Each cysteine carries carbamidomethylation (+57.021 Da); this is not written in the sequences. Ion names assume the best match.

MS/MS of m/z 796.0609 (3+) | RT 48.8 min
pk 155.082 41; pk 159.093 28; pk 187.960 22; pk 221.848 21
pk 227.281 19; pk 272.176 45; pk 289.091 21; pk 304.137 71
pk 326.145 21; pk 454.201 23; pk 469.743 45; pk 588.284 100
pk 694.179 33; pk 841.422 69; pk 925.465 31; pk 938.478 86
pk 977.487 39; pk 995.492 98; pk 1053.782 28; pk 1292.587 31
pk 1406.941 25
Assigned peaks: 155.082 int GP, 326.145 int PGGGG, 469.743 y(12)++, 588.284 y(8), 841.422 y(11), 938.478 y(12), 977.487 b(12)-H2O, 995.492 b(12)
Possible identities:
  GALGPGPATMAAPGGGGAGPPGVGGGGAGGR	60%
Precursor neutral mass: 2385.161 Da

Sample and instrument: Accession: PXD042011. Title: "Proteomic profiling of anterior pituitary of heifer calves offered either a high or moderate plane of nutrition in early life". The sample was taken from Bos taurus. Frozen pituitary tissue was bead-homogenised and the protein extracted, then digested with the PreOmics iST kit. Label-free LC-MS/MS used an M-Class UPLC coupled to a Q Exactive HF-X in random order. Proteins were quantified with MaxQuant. Peptides were produced with trypsin as the protease. Fragmentation was carried out by HCD.